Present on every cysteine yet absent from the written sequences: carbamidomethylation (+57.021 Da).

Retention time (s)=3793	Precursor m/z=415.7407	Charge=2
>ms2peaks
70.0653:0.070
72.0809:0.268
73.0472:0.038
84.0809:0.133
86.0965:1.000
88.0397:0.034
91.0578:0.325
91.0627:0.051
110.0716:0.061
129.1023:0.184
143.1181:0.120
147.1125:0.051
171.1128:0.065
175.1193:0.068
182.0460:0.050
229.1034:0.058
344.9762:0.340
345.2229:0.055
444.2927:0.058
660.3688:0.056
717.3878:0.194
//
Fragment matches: 175.1193 is y1 +R; 345.2229 is y3 +AV; 444.2927 is y4 +V; 660.3688 is y6 +SE; 717.3878 is y7 +G; 171.1128 is b2 +IG; 143.1181 is a2; 72.0809 is immonium V; 86.0965 is immonium L/I
Candidate sequences:
1. IGSEVAVR | 0.99
Theoretical neutral mass: 829.4658 Da; Share of listed intensity explained: 57%; Bonds covered: 5 of 7; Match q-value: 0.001; Organism: Caenorhabditis elegans; Observed mass: 829.467 Da

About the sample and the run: Sample from Caenorhabditis elegans. Conditions of this sample: material: whole animals, neuronal proteins labelled by TurboID; genotype: pkc-1(nj3) loss of function; pan-neuronal TurboID; time: young adult; extract: streptavidin-enriched proteins, total peptides. Cleaved with trypsin. Fragmentation: HCD; instrument: Q Exactive HF.